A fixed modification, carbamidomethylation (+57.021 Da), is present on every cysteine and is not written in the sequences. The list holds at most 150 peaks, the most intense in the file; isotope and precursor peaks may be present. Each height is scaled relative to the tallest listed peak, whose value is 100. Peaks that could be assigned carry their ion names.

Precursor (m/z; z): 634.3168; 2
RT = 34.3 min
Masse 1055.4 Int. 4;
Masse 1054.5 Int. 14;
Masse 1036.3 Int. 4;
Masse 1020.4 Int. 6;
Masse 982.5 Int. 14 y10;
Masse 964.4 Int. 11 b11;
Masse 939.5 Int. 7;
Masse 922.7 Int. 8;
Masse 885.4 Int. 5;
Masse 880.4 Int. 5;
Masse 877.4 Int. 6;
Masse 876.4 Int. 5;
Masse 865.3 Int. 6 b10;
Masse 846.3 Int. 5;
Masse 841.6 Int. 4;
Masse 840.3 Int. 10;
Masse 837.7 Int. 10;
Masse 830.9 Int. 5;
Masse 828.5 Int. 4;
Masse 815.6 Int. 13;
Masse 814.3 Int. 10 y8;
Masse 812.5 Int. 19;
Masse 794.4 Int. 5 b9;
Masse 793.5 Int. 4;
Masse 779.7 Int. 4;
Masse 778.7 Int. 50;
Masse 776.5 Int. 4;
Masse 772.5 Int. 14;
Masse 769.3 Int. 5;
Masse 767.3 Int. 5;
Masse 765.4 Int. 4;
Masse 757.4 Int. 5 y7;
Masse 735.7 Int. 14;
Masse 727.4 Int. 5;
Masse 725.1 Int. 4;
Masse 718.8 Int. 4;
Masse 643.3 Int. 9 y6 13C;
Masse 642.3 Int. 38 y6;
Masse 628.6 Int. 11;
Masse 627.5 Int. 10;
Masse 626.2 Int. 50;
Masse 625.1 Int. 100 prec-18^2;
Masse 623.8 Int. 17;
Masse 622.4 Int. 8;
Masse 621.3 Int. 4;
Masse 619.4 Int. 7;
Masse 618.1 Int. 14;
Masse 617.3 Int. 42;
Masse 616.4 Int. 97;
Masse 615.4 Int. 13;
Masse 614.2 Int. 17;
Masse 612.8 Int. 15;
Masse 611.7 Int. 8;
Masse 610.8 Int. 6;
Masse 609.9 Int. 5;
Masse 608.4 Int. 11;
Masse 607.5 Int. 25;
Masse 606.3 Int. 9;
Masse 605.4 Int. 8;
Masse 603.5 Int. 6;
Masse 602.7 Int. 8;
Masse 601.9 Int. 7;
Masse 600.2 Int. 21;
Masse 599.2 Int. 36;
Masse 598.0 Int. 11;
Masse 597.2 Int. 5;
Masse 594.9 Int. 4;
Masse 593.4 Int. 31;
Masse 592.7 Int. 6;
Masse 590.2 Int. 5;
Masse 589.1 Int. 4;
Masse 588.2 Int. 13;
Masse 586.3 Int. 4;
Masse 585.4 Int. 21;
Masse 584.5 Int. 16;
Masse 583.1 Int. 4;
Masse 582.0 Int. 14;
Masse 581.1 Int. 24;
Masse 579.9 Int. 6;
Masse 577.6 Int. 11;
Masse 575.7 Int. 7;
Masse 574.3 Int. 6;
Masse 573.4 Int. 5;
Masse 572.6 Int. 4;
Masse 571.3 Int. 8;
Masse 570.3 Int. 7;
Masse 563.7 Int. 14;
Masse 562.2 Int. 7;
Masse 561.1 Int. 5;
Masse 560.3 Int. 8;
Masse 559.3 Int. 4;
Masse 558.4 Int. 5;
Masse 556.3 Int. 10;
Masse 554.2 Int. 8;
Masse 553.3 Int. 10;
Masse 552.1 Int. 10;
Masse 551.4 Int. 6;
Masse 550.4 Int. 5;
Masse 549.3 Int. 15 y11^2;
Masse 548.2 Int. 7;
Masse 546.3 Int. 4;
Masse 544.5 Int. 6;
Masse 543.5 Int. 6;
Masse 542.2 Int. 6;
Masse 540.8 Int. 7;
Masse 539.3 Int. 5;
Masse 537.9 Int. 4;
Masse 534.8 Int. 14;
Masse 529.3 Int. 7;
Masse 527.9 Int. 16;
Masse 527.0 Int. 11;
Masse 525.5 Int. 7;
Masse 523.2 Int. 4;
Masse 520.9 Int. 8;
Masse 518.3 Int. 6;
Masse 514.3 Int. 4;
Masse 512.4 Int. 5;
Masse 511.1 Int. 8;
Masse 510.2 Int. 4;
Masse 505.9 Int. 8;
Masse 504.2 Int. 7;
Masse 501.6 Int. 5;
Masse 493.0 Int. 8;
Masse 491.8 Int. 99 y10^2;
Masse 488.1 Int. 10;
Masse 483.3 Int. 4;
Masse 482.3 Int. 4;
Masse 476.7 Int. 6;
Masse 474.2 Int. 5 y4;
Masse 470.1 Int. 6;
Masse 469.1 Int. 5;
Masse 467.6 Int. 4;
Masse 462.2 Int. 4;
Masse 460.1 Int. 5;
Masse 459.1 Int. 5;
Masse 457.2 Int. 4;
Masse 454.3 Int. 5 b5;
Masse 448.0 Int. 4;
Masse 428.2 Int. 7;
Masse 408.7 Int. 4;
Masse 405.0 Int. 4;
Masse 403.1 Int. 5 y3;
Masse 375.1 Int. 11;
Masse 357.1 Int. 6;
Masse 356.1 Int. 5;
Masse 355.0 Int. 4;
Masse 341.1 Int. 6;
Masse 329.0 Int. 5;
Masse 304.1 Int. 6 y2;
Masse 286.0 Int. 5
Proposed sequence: LGDPAGDPAAVER
Match confidence: 0.99
Modified residues: none | Monoisotopic mass: 1266.6204 Da | Error: -1.1 ppm | Share of listed intensity explained: 20% | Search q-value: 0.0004

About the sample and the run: Protein cleavage by trypsin. Fragmentation method: CID. Expect fragment mass errors of up to 0.5 m/z.